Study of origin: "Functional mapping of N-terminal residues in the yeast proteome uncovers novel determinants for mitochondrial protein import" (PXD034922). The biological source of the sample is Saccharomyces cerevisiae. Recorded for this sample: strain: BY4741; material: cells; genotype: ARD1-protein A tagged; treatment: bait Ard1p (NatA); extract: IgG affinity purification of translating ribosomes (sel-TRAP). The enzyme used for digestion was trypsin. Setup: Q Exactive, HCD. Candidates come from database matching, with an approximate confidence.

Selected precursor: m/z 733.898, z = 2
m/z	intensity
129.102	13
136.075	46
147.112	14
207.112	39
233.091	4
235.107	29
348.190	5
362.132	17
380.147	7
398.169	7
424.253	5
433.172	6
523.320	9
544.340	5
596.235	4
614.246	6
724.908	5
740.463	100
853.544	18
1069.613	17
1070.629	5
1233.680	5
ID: AYYSEIPVGGLVAK, good
Monoisotopic mass: 1465.7817 Da
Matched intensity: 92%
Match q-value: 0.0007
Taxon: Saccharomyces cerevisiae
Observed mass: 1465.781 Da
Peak annotations: [(740.463, "y8"), (136.075, "immonium Y"), (207.112, "a2"), (235.107, "b2"), (853.544, "y9"), (1069.613, "y11"), (362.132, "int. YSE-H2O"), (147.112, "y1"), (129.102, "y1-H2O"), (523.320, "int. PVGGLV"), (398.169, "b3"), (380.147, "int. YSE"), (614.246, "b5"), (544.340, "y6"), (424.253, "int. PVGGL"), (596.235, "b5-H2O")]